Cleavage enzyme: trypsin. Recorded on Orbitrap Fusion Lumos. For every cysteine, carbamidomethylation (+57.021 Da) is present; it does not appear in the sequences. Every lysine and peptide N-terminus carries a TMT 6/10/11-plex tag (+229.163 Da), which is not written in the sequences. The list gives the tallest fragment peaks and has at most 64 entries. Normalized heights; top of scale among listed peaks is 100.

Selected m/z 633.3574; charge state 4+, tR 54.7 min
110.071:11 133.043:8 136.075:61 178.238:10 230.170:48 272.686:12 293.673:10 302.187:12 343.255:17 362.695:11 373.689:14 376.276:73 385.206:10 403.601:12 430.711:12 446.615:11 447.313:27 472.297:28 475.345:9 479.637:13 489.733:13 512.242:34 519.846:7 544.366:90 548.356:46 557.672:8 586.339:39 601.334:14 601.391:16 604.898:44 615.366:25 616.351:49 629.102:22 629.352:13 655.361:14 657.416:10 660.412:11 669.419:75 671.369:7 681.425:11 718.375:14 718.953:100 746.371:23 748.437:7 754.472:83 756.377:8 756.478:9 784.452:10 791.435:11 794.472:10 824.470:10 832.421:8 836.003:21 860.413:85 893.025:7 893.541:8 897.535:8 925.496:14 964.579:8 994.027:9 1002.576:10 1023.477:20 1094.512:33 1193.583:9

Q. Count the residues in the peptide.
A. It has 16 residues.

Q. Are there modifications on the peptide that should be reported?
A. No, none.

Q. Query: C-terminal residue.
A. K = lysine.

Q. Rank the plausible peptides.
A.
1) LENCNYAVELGKHPAK - 99%

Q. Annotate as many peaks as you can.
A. 718.953 y9++, 544.366 y3, 860.413 b5, 754.472 y10++, 669.419 y8++, 376.276 y1, 136.075 Y immonium, 230.170 whole tag, 548.356 y6++, 604.898 y7++, 586.339 b3, 1094.512 b7, 472.297 b2, 447.313 y2, 746.371 b4, 629.102 precursor-NH3++++, 836.003 y11++, 1023.477 b6, 343.255 b1, 718.375 a4, 925.496 b12++, 629.352 precursor-NH3++++ isotope, 479.637 y9+++, 403.601 y7+++, 272.686 y3++, 660.412 y8-H2O++, 446.615 y8+++, 110.071 H immonium, 681.425 y4, 657.416 int ELGK, 994.027 b13++, 1193.583 b8, 557.672 y11+++, 133.043 C(cam) immonium, 832.421 a5, 893.025 y12++, 519.846 y5++

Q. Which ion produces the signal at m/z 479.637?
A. The ion observed at m/z 479.637 is y9+++. It represents the last 9 residues (VELGKHPAK), charge 3+.

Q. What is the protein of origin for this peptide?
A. Plastin-3 (PLS3, A0ABI7VY50), residues 469 to 484.

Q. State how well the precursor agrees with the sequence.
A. That is an error of +0.9 ppm, since the calculated m/z is 633.3568.